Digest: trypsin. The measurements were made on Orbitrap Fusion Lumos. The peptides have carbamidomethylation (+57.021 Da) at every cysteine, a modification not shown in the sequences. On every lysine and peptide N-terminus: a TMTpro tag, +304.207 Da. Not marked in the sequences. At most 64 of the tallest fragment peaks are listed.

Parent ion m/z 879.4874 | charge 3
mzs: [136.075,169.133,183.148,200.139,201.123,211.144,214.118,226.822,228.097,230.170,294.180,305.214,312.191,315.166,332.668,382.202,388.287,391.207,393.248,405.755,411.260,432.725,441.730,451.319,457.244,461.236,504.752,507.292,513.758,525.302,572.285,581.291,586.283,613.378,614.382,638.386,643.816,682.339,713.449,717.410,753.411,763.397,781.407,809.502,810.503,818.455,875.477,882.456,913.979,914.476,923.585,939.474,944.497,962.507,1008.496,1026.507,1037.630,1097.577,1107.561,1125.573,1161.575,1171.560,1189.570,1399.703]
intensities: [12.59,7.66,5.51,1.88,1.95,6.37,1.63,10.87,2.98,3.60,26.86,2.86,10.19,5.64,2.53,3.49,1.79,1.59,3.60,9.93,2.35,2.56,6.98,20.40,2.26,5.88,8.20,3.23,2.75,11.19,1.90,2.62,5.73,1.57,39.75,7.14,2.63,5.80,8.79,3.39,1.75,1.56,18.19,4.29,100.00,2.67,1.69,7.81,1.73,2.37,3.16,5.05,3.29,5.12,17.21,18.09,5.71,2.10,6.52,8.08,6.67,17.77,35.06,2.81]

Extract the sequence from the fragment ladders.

The uncharged mass of the precursor at m/z 879.4874 (3+) is 2635.440 Da.

From the C-terminus, the y series, with water plus one proton (19.018) as its origin:
y1 451.319: +432.301 = K(+304.21)
y2 614.382: +163.063 = Y
y3 713.449: +99.067 = V
y4 810.503: +97.054 = P
y5 923.585: +113.082 = L/I
y6 1037.630: +114.045 = N
End of the y ladder to MH+: 1598.82 = an unread stretch

b series from the N-terminal end, starting value H+ (1.007):
b2 581.291: +580.284 = a gap consistent with E + M(+15.99), after taking off the terminal +304.21
b3 682.339: +101.048 = T
b4 781.407: +99.068 = V
b5 882.456: +101.049 = T
b6 939.474: +57.018 = G
b7 1026.507: +87.033 = S
b8 1189.570: +163.063 = Y
b10 1399.703: +210.133 = a gap consistent with L/I + P

b 1399.703 plus y 1037.630 differs from the neutral mass plus two protons by 200.12 = a gap consistent with L/I + S, or T + V

These singly charged ions give only part of the sequence: [580.284]TVTGSY[210.133][200.12]NLPVYK. L stands for leucine or isoleucine, which have the same mass.

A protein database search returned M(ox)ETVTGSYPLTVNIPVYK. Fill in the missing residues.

(tmtpro)-M(ox)E accounts for the 580.284 gap (calc. 580.285).
PL accounts for the 210.133 gap (calc. 210.137).
TV accounts for the 200.12 gap (calc. 200.116).
Its calculated mass is 2635.443 Da, and the precursor gives 2635.440.

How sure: confident
Peak labels: 136.075 (imm. Y) | 183.148 (int. PL-CO) | 201.123 (int. TV) | 211.144 (int. PL) | 214.118 (int. VN) | 294.180 (int. PLT-H2O) | 305.214 (cleaved tag) | 312.191 (int. PLT) | 315.166 (int. TVN) | 405.755 (y4++) | 411.260 (int. PLTV) | 451.319 (y1) | 461.236 (int. SYPL) | 525.302 (int. PLTVN) | 581.291 (b2) | 614.382 (y2) | 638.386 (int. PLTVNI) | 682.339 (b3) | 713.449 (y3) | 717.410 (b4-CH4SO) | 753.411 (a4) | 763.397 (b4-H2O) | 781.407 (b4) | 810.503 (y4) | 818.455 (b5-CH4SO) | 875.477 (b6-CH4SO) | 882.456 (b5) | 923.585 (y5) | 939.474 (b6) | 962.507 (b7-CH4SO) | 1008.496 (b7-H2O) | 1026.507 (b7) | 1037.630 (y6) | 1125.573 (b8-CH4SO) | 1161.575 (a8) | 1171.560 (b8-H2O) | 1189.570 (b8) | 1399.703 (b10)